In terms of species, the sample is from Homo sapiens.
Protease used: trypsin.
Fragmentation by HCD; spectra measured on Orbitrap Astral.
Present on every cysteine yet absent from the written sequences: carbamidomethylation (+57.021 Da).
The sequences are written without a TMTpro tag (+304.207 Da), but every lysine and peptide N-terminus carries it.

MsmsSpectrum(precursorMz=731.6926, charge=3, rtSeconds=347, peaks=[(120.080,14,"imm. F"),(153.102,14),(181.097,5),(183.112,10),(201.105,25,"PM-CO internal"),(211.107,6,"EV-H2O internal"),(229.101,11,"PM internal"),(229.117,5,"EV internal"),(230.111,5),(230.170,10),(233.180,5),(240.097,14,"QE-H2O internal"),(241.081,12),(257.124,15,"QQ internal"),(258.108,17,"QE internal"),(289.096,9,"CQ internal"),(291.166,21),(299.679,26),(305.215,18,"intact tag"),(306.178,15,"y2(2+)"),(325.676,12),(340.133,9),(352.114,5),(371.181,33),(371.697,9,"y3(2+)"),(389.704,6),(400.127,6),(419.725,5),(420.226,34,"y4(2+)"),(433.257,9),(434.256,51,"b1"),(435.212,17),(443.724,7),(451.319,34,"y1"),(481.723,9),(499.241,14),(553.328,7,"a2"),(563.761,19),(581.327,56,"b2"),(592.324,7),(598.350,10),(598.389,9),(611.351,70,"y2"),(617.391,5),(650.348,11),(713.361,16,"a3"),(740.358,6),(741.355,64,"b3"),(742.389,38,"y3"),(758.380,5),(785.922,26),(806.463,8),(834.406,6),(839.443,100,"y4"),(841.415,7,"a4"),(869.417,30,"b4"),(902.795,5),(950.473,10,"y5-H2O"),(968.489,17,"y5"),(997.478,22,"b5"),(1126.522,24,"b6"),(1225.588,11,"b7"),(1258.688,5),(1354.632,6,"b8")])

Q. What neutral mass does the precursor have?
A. 2192.056 Da, obtained as 3 × (m/z − 1.00728).

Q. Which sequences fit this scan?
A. EFCQQEVEPMCK, probability 0.99

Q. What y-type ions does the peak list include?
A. y1, y2, y3, y4 and y5.

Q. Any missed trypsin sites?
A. Zero.

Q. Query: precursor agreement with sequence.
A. The theoretical m/z is 731.6927, which gives an error of -0.1 ppm.

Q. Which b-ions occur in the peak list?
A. b1, b2, b3, b4, b5, b6, b7 and b8.